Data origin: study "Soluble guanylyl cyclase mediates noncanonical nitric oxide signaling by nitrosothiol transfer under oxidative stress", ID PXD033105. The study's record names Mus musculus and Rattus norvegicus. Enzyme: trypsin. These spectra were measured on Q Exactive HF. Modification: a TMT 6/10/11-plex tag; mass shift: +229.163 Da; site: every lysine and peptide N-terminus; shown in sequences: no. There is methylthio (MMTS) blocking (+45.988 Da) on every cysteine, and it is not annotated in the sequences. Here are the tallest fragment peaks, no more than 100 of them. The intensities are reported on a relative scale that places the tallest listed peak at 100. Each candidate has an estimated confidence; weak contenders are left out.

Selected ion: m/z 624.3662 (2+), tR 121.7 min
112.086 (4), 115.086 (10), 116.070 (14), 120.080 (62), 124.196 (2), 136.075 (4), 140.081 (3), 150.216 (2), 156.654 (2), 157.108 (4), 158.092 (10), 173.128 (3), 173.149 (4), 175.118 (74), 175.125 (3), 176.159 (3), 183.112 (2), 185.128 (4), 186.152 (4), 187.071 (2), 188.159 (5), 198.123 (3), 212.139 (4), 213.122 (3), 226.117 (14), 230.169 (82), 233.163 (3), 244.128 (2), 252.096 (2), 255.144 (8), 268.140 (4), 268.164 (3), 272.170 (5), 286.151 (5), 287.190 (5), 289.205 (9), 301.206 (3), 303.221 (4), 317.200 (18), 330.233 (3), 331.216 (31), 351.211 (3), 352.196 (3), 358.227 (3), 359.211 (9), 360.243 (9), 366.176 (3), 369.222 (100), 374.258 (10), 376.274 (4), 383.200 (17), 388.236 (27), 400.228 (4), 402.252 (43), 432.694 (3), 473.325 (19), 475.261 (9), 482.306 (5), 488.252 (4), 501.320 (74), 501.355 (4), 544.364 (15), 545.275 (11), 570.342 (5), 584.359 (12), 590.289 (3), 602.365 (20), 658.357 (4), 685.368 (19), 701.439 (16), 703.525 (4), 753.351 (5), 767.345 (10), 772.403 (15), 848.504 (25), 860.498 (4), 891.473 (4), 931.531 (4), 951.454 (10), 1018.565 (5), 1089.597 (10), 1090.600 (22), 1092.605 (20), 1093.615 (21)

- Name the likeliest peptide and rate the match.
  SAITVFPQR (prob. 0.99)

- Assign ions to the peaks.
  {"R-NH3 immonium": 112.086, "F immonium": 120.080, "y1-H2O": 157.108, "y1-NH3": 158.092, "y1": 175.118, "whole tag": 230.169, "y2-NH3": 286.151, "a1": 289.205, "b1": 317.200, "a2": 360.243, "y3-NH3": 383.200, "b2": 388.236, "y3": 400.228, "a3": 473.325, "b3": 501.320, "b4-H2O": 584.359, "b4": 602.365, "b5": 701.439, "b6": 848.504, "y7": 860.498, "y8": 931.531}